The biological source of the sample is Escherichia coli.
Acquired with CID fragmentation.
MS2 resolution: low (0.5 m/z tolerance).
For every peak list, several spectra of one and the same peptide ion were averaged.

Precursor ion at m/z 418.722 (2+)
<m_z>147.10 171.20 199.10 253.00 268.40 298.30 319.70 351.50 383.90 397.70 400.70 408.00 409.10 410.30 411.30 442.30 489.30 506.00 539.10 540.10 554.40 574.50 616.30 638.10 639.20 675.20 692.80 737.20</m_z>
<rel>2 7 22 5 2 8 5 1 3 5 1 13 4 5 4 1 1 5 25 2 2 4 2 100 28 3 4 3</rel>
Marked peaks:
| m/z | ion |
|---|---|
| 147.10 | y1 +K |
| 408.00 | y4 +GM[Oxidation]G |
| 539.10 | y5 +M |
| 638.10 | y6 +V |
| 319.70 | y6(2+) |
| 737.20 | y7 +V |
| 199.10 | b2 +VV |
| 298.30 | b3 +V |
| 171.20 | a2 |
| 409.10 | y4 iso1 |
| 540.10 | y5 iso1 |
| 639.20 | y6 iso1 |
Top candidate: VVVMGM[Oxidation]GK
Confidence: 0.98
Protein match: Arabinose 5-phosphate isomerase KdsD (kdsD, P45395)